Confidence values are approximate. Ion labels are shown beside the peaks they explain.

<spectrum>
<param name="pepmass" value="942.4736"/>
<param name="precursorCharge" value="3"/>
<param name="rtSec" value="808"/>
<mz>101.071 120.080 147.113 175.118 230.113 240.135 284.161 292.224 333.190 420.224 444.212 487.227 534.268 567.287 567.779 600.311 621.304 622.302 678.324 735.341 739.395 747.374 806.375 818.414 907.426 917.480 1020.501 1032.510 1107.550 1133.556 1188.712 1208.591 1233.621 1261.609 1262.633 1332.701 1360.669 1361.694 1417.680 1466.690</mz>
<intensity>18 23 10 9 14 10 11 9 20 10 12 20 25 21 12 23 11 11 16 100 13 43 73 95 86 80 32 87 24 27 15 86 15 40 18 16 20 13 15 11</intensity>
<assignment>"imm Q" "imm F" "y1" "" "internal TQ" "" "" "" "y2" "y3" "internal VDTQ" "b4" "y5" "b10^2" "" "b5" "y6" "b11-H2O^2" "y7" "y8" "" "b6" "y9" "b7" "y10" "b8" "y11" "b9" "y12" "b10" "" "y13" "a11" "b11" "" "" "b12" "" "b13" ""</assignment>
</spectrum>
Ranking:
1) SRQDLFAVDTQVGTVTSLTAGGSGGSWK (prob. 99%)
Modifications: none | Formula: C121H193N35O43 | Theoretical neutral mass: 2824.3992 Da | Error: -0.1 ppm | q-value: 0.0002

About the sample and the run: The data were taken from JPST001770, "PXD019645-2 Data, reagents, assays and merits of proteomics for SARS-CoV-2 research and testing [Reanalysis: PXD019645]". For digestion, trypsin was used. These spectra were measured on Orbitrap Fusion Lumos.